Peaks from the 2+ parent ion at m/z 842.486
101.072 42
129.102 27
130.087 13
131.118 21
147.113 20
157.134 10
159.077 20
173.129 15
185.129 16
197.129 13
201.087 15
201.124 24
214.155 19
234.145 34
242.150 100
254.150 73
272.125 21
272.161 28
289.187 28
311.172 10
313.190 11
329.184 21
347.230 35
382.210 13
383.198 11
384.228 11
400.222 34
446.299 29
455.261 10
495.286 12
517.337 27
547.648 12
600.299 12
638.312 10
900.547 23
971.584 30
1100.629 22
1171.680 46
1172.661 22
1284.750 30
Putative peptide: ASLQLAEAGLNVAVLSK (99%)
Modified residues: none | Elemental formula: C74H130N20O24 | Share of listed intensity explained: 87% | Bond coverage: 12 of 16 | Taxon: Cupriavidus necator | Neutral mass: 1682.957 Da | Residues whose order the peaks leave open: A1-S2, G9-V12
Annotation:
- 242.150: int(LQ)
- 254.150: b(3)-H2O
- 1171.680: y(12)
- 101.072: Q immonium
- 347.230: y(3)
- 400.222: b(4)
- 234.145: y(2)
- 971.584: y(10)
- 1284.750: y(13)
- 446.299: y(4)
- 272.161: b(3)
- 517.337: y(5)
- 129.102: y(1)-H2O
- 201.124: int(SL)
- 900.547: y(9)
- 1100.629: y(11)
- 329.184: int(SLQ)
- 272.125: int(AEA)
- 147.113: y(1)
- 159.077: b(2)
- 214.155: int(LQ-CO)
- 185.129: int(LA)
- 201.087: int(AE)
- 173.129: int(SL-CO)
- 130.087: y(1)-NH3
- 382.210: b(4)-H2O
- 495.286: b(5)-H2O
- 313.190: int(QLA)
- 383.198: b(4)-NH3
- 384.228: int(GLNV)
- 157.134: int(LA-CO)
- 311.172: int(SLQ-H2O)

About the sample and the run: The material is from Cupriavidus necator H16. Sample details: strain: Re2058/pCB113 (derived from H16); material: promoter pull-down eluate from crude protein extract; medium: mineral salts medium with canola oil and urea; treatment: promoter DNA pull-down. Peptides were produced with trypsin as the protease. The measurements were made on Q Exactive HF. Fragment peaks have been charge-reduced to 1+ wherever their charge could be determined.